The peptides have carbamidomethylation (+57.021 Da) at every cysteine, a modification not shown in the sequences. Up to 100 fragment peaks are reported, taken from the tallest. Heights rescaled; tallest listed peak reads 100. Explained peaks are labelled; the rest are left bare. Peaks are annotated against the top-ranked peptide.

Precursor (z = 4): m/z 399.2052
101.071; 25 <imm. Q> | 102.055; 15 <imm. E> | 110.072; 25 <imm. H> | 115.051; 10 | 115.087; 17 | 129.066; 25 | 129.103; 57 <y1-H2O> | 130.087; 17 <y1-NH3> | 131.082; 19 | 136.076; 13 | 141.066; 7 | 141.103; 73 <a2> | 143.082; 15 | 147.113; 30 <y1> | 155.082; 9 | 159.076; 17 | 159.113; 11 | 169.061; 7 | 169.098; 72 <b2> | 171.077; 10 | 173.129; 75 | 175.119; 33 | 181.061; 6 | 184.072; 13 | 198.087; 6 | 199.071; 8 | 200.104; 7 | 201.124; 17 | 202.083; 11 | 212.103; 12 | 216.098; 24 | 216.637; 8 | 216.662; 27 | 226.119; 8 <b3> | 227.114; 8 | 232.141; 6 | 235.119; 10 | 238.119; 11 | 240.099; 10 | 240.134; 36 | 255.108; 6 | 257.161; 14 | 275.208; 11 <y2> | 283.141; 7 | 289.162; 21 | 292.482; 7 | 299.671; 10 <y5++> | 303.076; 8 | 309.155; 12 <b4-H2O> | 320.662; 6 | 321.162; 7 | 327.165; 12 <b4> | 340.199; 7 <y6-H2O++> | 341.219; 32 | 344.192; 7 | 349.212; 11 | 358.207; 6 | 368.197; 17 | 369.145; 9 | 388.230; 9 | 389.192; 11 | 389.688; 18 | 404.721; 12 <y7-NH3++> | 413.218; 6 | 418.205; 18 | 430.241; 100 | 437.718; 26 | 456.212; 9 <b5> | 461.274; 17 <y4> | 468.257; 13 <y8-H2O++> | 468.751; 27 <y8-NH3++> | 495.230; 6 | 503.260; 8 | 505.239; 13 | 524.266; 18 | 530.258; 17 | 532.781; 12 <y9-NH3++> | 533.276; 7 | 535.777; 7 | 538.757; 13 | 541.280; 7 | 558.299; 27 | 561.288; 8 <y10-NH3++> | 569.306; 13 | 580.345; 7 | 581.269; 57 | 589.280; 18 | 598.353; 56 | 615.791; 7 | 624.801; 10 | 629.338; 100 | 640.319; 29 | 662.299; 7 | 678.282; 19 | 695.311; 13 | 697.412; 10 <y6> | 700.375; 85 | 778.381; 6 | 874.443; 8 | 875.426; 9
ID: APGTEGQQQVHGEKK - 0.99
Calculated mass: 1592.7907 Da
Precursor error: +0.6 ppm
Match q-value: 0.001
Source protein: Protein lifeguard 2 (FAIM2, Q9BWQ8)
Protein's organism: Homo sapiens

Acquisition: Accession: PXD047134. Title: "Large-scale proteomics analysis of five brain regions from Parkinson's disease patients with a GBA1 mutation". Origin (species): Homo sapiens. Sample conditions: material: brain tissue; clinical group: idiopathic Parkinson's disease. The peptides come from proteins digested with trypsin. Precursors were fragmented using HCD; instrument: Q Exactive HF.